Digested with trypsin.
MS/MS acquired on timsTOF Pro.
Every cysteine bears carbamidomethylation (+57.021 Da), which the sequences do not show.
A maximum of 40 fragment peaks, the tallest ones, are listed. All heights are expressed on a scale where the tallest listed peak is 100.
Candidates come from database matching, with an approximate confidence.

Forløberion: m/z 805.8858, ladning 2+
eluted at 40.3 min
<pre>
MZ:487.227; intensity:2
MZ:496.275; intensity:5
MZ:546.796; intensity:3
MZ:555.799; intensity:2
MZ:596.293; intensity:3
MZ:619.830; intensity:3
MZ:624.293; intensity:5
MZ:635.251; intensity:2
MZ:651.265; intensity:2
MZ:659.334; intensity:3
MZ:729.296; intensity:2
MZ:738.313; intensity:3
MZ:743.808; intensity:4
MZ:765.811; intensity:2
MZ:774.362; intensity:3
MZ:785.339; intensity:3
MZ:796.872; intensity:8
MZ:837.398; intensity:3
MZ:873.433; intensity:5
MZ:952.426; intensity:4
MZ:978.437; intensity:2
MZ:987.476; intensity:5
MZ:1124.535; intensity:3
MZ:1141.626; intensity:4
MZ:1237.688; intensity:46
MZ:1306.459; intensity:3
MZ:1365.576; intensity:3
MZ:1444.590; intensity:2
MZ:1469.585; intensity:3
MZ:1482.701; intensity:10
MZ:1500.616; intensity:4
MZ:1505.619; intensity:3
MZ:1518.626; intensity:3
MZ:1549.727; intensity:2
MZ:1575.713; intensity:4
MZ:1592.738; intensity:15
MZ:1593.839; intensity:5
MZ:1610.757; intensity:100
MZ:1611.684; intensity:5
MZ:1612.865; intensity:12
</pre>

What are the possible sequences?
AGPNFHNVDYSYVK
How sure: 0.99
Alternatives: -

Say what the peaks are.
496.275 is y4; 659.334 is y5; 774.362 is y6; 873.433 is y7; 987.476 is y8; 1124.535 is y9; 1482.701 is y12; 487.227 is b5; 624.293 is b6; 837.398 is b8; 952.426 is b9; 1365.576 is b12; 596.293 is a6; 796.872 is prec-H2O++; 1610.757 is prec